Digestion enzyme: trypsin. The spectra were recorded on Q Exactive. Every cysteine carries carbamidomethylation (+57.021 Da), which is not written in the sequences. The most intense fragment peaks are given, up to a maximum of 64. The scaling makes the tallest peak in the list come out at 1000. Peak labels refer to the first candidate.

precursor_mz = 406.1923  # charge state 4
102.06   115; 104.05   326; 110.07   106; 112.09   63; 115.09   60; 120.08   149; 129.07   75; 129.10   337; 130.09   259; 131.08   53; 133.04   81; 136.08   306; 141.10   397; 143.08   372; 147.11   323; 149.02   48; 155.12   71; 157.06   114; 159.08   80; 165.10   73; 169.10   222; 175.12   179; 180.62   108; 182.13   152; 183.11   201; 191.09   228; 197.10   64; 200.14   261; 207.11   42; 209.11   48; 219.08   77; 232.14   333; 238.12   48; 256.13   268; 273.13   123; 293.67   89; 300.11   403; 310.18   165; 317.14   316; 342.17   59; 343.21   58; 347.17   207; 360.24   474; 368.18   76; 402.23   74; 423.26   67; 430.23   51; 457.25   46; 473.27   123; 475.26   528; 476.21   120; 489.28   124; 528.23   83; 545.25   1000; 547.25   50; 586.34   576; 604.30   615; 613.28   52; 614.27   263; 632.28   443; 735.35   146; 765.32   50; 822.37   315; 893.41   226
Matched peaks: y1+ = 147.11; y3+ = 360.24; y3++ = 180.62; y4+ = 475.26; y5+ = 604.30; y6+ = 735.35; y6++ = 368.18; y7+ = 822.37; y8+ = 893.41; b2+ = 317.14; b2++ = 159.08; b3+ = 430.23; b4+ = 545.25; b4++ = 273.13; b5+ = 632.28; y1-H2O+ = 129.10; y1-NH3+ = 130.09; y3-NH3+ = 343.21; y4-H2O+ = 457.25; b2-NH3+ = 300.11; b4-NH3+ = 528.23; b5-H2O+ = 614.27; a1+ = 133.04; a3+ = 402.23; internal PA-CO = 141.10; internal PA = 169.10; internal SM-CO = 191.09; internal SM = 219.08; internal SPA-H2O = 238.12; internal SPA = 256.13; imm(E) = 102.06; imm(M) = 104.05; imm(R-NH3) = 112.09
Rank 1: CRIDSPASMEN(deam)GRK
Est. probability: 99%
PTMs: deamidation on N11
Chemical formula: C63H108N22O24S2
Mass error: +3.2 ppm
Explained intensity: 65%
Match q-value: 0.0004
Source protein: DUF1565 domain-containing protein (HMPREF9195_00873, A0AA87NR68)
Position in protein: 293-306